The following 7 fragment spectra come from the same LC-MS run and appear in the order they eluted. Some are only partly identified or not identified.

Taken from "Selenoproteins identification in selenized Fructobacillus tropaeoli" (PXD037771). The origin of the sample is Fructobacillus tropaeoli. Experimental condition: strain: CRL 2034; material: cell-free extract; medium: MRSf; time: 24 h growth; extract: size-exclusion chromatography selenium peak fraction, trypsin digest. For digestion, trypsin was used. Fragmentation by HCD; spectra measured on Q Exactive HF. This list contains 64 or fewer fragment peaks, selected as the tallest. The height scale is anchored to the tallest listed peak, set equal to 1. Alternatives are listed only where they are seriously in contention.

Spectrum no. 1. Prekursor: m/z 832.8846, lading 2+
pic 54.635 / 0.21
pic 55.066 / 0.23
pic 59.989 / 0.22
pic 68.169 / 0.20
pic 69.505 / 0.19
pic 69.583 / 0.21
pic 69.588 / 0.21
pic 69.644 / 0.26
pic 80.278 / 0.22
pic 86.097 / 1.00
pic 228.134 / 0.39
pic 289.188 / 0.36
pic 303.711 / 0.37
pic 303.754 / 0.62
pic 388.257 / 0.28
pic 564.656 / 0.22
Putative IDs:
  INSESN[Deamidated]GTADTADVAAK: possible, 60%
Interpreted peaks: 289.188 -> y3 | 388.257 -> y4 | 228.134 -> b2 | 86.097 -> imm. L/I

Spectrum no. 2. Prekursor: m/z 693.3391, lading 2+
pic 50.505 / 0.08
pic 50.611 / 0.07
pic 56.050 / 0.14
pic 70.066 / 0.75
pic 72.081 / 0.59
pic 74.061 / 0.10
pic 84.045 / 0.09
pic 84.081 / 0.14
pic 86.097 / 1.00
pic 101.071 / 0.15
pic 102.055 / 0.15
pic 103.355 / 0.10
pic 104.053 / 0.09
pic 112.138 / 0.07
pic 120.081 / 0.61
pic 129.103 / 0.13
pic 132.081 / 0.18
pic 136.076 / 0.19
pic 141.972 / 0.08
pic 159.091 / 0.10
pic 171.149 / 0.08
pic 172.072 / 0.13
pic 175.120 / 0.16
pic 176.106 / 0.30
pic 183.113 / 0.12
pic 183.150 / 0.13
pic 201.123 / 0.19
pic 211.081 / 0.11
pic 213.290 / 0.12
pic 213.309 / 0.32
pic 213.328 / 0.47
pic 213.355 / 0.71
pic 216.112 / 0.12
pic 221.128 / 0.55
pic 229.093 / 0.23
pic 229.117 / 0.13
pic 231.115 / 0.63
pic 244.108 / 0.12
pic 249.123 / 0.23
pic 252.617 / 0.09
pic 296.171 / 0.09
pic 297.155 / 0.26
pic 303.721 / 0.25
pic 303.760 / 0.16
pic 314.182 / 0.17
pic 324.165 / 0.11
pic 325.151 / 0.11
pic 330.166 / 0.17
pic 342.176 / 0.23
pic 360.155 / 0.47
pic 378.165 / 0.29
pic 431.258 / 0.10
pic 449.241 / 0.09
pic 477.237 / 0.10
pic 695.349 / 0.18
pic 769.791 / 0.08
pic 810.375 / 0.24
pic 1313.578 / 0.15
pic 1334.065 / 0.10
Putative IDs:
  FTEVVDSTQGFR: confident, 99%
Chemical formula: C61H92N16O21
Calculated monoisotopic mass: 1384.6623 Da
Mass error: +1.0 ppm
Matched intensity: 37%
Stretches of unproven order: F1-T2, S7-F11
Interpreted peaks: 175.120 -> y1 | 695.349 -> y6 | 810.375 -> y7 | 249.123 -> b2 | 378.165 -> b3 | 477.237 -> b4 | 231.115 -> b2-H2O | 360.155 -> b3-H2O | 221.128 -> a2 | 449.241 -> a4 | 330.166 -> TEV internal | 72.081 -> imm. V | 74.061 -> imm. T | 84.045 -> imm. E-H2O | 101.071 -> imm. Q | 102.055 -> imm. E | 120.081 -> imm. F

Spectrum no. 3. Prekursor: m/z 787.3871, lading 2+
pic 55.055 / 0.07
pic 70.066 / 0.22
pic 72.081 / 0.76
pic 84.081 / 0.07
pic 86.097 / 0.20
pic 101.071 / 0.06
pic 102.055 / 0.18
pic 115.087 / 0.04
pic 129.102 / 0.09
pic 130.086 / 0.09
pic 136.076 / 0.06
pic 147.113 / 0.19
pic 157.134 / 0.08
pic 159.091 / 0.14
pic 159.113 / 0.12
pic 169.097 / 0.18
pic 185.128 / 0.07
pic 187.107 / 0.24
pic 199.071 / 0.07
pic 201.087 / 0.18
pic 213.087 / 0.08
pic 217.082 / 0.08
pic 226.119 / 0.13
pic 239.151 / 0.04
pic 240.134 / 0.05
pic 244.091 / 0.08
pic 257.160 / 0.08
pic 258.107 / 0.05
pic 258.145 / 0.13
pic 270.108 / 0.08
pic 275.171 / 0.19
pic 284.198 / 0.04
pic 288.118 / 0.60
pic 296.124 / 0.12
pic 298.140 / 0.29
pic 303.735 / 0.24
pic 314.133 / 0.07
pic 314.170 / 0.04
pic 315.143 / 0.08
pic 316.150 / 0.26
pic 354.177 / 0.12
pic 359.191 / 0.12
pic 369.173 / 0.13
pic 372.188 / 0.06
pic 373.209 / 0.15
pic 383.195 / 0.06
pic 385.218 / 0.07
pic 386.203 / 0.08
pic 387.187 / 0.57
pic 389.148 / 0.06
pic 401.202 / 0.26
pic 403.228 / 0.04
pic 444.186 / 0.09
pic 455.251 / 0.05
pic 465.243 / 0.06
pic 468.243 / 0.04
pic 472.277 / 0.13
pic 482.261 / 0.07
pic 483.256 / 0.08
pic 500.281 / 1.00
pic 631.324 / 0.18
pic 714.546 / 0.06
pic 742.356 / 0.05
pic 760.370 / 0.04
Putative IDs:
  VSEAIWQEMPQQK: confident, 99%
Chemical formula: C69H108N18O22S
Calculated monoisotopic mass: 1572.7606 Da
Mass error: -0.6 ppm
Matched intensity: 73%
Protein match: Valine--tRNA ligase (valS, A0A3F3GZL7)
Protein positions: 699-711
Stretches of unproven order: V1-S2, I5-Q7, M9-P10
Interpreted peaks: 147.113 -> y1 | 275.171 -> y2 | 403.228 -> y3 | 631.324 -> y5 | 760.370 -> y6 | 187.107 -> b2 | 316.150 -> b3 | 387.187 -> b4 | 129.102 -> y1-H2O | 130.086 -> y1-NH3 | 257.160 -> y2-H2O | 258.145 -> y2-NH3 | 385.218 -> y3-H2O | 386.203 -> y3-NH3 | 483.256 -> y4-NH3 | 742.356 -> y6-H2O | 169.097 -> b2-H2O | 298.140 -> b3-H2O | 369.173 -> b4-H2O | 482.261 -> b5-H2O | 159.113 -> a2 | 359.191 -> a4 | 157.134 -> AI-CO internal | 185.128 -> AI internal | 199.071 -> SE-H2O internal | 201.087 -> EA internal | 217.082 -> SE internal | 226.119 -> PQ internal | 258.107 -> QE internal | 270.108 -> SEA-H2O internal | 288.118 -> SEA internal | 314.170 -> EAI internal | 315.143 -> WQ internal | 354.177 -> PQQ internal | 389.148 -> QEM internal | 401.202 -> SEAI internal | 444.186 -> WQE internal | 70.066 -> imm. P | 72.081 -> imm. V | 84.081 -> imm. K-NH3 | 86.097 -> imm. L/I | 101.071 -> imm. Q | 102.055 -> imm. E | 159.091 -> imm. W

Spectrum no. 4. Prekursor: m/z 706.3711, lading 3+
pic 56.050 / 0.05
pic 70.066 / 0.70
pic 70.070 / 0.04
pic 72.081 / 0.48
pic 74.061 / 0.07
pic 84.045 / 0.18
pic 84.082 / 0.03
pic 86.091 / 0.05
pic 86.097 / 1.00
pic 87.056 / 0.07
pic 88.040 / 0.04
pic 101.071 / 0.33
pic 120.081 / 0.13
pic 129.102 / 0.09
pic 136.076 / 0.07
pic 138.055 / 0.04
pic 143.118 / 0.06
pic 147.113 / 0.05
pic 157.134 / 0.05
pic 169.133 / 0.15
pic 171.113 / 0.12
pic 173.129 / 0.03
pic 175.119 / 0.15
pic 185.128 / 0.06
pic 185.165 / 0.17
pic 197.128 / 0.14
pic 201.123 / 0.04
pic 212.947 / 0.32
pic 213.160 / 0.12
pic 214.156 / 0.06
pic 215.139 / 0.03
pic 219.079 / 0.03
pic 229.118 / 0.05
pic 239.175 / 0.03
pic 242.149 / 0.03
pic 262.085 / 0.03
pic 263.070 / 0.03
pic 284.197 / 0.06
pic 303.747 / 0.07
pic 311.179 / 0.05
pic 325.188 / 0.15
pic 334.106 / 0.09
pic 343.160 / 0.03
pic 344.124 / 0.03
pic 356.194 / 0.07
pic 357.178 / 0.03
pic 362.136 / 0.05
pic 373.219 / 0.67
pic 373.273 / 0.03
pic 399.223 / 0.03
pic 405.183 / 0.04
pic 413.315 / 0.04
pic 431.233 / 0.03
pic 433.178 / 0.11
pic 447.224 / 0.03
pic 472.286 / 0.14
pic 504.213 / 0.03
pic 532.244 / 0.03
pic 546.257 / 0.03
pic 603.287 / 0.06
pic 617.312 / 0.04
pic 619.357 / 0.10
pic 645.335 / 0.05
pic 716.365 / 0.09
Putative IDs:
  IVAM[Oxidation]DVAPVQIDNNFVPTR at M+2: confident, 99%
Chemical formula: C93H151N25O29S
Calculated monoisotopic mass: 2114.0830 Da
Matched intensity: 79%
Stretches of unproven order: I1-V2, V6-A7, P8-N14, P17-T18
Interpreted peaks: 175.119 -> y1 | 373.219 -> y3 | 472.286 -> y4 | 619.357 -> y5 | 213.160 -> b2 | 284.197 -> b3 | 431.233 -> b4 | 546.257 -> b5 | 716.365 -> b7 | 356.194 -> y3-NH3 | 185.165 -> a2 | 143.118 -> VA-CO internal | 169.133 -> PV-CO internal | 171.113 -> VA internal | 197.128 -> PV internal | 201.123 -> ID-CO internal | 214.156 -> QI-CO internal | 219.079 -> AM[Oxidation] internal | 229.118 -> ID internal | 242.149 -> QI internal | 263.070 -> M[Oxidation]D internal | 325.188 -> PVQ internal | 334.106 -> AM[Oxidation]D internal | 343.160 -> IDN internal | 357.178 -> QID internal | 362.136 -> M[Oxidation]DV internal | 433.178 -> VAM[Oxidation]D internal | 70.066 -> imm. P | 72.081 -> imm. V | 74.061 -> imm. T | 84.045 -> imm. Q-NH3 | 86.097 -> imm. L/I | 87.056 -> imm. N | 88.040 -> imm. D | 101.071 -> imm. Q | 120.081 -> imm. F

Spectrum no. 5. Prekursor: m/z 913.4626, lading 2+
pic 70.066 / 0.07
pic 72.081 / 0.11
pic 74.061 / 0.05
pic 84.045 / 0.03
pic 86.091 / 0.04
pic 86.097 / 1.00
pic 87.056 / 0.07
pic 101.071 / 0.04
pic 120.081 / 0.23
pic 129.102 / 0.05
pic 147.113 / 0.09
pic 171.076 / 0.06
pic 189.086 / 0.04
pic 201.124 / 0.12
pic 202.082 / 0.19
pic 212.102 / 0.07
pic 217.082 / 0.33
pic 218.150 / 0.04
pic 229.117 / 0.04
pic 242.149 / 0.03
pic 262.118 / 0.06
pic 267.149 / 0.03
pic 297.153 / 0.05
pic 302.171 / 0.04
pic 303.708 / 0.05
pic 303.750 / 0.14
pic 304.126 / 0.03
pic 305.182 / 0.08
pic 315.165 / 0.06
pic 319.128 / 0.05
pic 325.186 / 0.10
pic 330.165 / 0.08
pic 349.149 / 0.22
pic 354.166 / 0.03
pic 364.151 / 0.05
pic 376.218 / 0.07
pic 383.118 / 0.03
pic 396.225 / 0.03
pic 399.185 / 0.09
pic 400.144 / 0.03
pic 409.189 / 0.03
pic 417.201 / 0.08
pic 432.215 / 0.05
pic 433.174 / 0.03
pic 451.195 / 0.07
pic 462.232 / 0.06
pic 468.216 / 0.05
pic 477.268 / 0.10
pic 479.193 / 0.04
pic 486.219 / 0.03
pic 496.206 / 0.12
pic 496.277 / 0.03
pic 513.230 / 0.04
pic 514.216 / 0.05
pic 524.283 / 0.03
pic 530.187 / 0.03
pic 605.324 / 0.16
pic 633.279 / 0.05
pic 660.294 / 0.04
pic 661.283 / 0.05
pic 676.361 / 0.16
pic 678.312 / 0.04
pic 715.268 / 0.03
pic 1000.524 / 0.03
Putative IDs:
  TDISNFFPNIAGATASAK at M+1: confident, 99%
Chemical formula: C81H125N21O27
Calculated monoisotopic mass: 1823.9054 Da
Matched intensity: 76%
Stretches of unproven order: T1-D2, N5-F6, F7-I10, G12-A13
Interpreted peaks: 147.113 -> y1 | 218.150 -> y2 | 305.182 -> y3 | 376.218 -> y4 | 477.268 -> y5 | 605.324 -> y7 | 676.361 -> y8 | 217.082 -> b2 | 330.165 -> b3 | 417.201 -> b4 | 678.312 -> b6 | 129.102 -> y1-H2O | 201.124 -> y2-NH3 | 399.185 -> b4-H2O | 513.230 -> b5-H2O | 514.216 -> b5-NH3 | 660.294 -> b6-H2O | 661.283 -> b6-NH3 | 74.061 -> a1 | 189.086 -> a2 | 302.171 -> a3 | 202.082 -> SN internal | 212.102 -> PN internal | 229.117 -> DI internal | 242.149 -> IAG internal | 262.118 -> NF internal | 297.153 -> ISN-H2O internal | 315.165 -> ISN internal | 325.186 -> PNI internal | 349.149 -> SNF internal | 396.225 -> PNIA internal | 409.189 -> NFF internal | 462.232 -> ISNF internal | 524.283 -> PNIAGA internal | 70.066 -> imm. P | 86.097 -> imm. L/I | 87.056 -> imm. N | 120.081 -> imm. F

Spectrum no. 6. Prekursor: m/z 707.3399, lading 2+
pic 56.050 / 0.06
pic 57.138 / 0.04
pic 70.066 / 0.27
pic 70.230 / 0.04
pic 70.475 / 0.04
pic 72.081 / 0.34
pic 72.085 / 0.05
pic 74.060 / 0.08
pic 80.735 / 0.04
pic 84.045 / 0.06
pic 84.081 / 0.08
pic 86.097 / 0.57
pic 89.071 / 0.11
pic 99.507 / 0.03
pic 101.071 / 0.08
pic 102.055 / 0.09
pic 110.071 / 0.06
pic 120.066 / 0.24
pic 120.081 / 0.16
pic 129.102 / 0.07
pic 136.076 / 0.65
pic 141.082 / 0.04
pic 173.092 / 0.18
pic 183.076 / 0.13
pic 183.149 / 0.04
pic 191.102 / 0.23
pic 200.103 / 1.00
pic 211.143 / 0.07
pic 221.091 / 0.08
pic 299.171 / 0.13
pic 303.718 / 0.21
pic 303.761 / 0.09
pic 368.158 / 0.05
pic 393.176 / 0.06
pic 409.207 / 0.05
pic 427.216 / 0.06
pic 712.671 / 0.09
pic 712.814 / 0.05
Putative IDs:
  AQVPLSEMFGYAT: likely, 70%
Interpreted peaks: 120.066 -> y1 | 191.102 -> y2 | 200.103 -> b2 | 299.171 -> b3 | 102.055 -> y1-H2O | 173.092 -> y2-H2O | 393.176 -> y4-H2O | 183.076 -> b2-NH3 | 183.149 -> PL-CO internal | 211.143 -> PL internal | 221.091 -> GY internal | 368.158 -> FGY internal | 427.216 -> PLSE internal | 70.066 -> imm. P | 72.081 -> imm. V | 74.060 -> imm. T | 84.045 -> imm. E-H2O | 86.097 -> imm. L/I | 101.071 -> imm. Q | 120.081 -> imm. F | 136.076 -> imm. Y

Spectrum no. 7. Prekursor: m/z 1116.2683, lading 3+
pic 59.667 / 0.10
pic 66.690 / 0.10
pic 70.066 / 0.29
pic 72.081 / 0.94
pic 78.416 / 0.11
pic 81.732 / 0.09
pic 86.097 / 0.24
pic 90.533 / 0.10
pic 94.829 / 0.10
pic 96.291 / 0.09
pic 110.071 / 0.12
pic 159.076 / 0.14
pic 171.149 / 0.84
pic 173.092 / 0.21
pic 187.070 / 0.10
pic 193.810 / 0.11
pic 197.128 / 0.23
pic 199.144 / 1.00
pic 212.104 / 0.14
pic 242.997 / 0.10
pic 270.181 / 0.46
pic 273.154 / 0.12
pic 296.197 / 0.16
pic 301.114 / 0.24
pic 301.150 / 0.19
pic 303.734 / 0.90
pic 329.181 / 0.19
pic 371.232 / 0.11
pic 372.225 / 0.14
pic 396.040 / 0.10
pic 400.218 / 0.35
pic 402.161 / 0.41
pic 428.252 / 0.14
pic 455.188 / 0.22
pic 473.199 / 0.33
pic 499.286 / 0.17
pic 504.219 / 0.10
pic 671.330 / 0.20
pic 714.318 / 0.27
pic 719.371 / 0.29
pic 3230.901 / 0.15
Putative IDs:
  VVATGAGDPSPFLEELHAAGVTVIPVVPSVSMAK at M+1: possible, 60%
Interpreted peaks: 719.371 -> y7 | 199.144 -> b2 | 270.181 -> b3 | 371.232 -> b4 | 428.252 -> b5 | 499.286 -> b6 | 671.330 -> b8 | 171.149 -> a2 | 159.076 -> TG internal | 173.092 -> AT internal | 197.128 -> PV internal | 296.197 -> PVV internal | 301.114 -> GAGD internal | 301.150 -> ATGA internal | 329.181 -> VATG internal | 70.066 -> imm. P | 72.081 -> imm. V | 86.097 -> imm. L/I | 110.071 -> imm. H